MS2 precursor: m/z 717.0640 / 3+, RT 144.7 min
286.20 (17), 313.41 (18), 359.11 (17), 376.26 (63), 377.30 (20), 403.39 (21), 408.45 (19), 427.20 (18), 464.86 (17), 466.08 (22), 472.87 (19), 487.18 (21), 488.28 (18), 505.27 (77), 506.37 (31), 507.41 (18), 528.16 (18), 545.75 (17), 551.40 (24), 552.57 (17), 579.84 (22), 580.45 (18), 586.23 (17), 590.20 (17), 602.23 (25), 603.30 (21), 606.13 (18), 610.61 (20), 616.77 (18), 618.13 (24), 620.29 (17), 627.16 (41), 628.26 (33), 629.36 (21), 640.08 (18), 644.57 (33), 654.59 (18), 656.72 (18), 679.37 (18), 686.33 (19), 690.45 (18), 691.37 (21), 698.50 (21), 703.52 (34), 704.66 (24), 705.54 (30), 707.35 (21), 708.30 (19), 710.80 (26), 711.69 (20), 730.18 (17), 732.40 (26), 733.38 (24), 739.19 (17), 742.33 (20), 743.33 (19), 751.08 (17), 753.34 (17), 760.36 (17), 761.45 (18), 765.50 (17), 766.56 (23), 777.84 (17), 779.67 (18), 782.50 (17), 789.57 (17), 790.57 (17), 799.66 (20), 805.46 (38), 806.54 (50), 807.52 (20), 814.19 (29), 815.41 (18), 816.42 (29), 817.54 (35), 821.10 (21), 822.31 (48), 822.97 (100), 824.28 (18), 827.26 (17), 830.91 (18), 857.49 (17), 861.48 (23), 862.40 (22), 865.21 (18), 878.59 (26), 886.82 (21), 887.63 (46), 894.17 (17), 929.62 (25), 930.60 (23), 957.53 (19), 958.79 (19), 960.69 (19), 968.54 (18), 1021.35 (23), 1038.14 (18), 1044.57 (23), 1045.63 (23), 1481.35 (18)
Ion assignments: y1 at 376.26, y1 isotope at 377.30, y2 at 505.27, y2 isotope at 506.37, b9 2+ at 551.40, b10 2+ at 579.84, b4 at 602.23, y9 2+ at 610.61, b11 2+ at 644.57, b5 at 703.52, precursor-H2O 3+ at 710.80, y4 at 732.40, b6 at 816.42, b14 2+ at 822.31, y5 at 861.48, b7 at 929.62, b8 at 1044.57
Proposed sequence: [TMT6plex]-TSLATILDGGEENLEK[TMT6plex] via the M+1 peak, 85%; alternatively none of these, 15%
Formula: C87[13C]8H160N20[15N]2O33
Calculated mass: 2147.1727 Da
Cleavages seen: 11 of 15
From protein: Negative elongation factor C/D (NELFCD, Q8IXH7)
Protein's organism: Homo sapiens
Precursor neutral mass: 2148.170 Da (M+1 peak)
Stretches of unproven order: T1-A4, N13-L14

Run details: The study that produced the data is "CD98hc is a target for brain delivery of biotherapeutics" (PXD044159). In terms of species, the sample is from Homo sapiens. The digestion used trypsin. MS/MS on Orbitrap Fusion, fragmentation by CID. Fragment masses are of low resolution, good to about 0.5 m/z.